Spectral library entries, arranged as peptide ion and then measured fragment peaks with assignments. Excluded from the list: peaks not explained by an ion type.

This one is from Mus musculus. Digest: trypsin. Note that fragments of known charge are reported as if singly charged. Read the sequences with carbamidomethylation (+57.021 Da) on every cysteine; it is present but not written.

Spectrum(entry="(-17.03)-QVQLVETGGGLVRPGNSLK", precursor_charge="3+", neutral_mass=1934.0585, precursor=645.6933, ms2=[(101.071,22,"imm Q"),(129.102,25,"y1-H2O"),(130.086,12,"y1-NH3"),(143.118,4,"int(GL-CO)"),(147.113,24,"y1"),(171.113,6,"int(GL)"),(173.129,5,"int(SL-CO)"),(183.113,10,"a2"),(185.165,6,"int(LV-CO)"),(201.123,9,"int(SL)"),(211.108,7,"b2"),(213.160,4,"int(LV)"),(216.098,5,"int(TGG)"),(228.134,5,"int(VQ)"),(229.118,6,"int(VE)"),(242.150,4,"int(QL)"),(260.197,14,"y2"),(299.171,4,"y6-H2O^2+"),(311.171,9,"a3"),(339.166,100,"b3"),(424.255,11,"a4"),(435.221,4,"b4-NH3"),(452.250,26,"b4"),(551.316,3,"b5"),(615.343,8,"y6"),(771.432,5,"y7"),(870.519,4,"y8"),(1097.638,8,"y11"),(1154.658,28,"y12"),(1255.712,36,"y13"),(1366.738,28,"y14-H2O"),(1384.754,74,"y14"),(1483.831,43,"y15"),(1596.892,8,"y16")])
Confidence: almost certain, 99%

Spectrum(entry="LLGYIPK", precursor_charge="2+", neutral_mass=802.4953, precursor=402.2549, ms2=[(129.102,29,"y1-H2O"),(130.087,16,"y1-NH3"),(136.076,11,"imm Y"),(147.113,39,"y1"),(199.180,100,"a2"),(226.154,4,"y2-H2O"),(227.176,19,"b2"),(244.165,17,"y2"),(284.197,7,"b3"),(520.309,5,"y4"),(577.336,79,"y5"),(690.419,68,"y6")])
Confidence: highly likely, 90%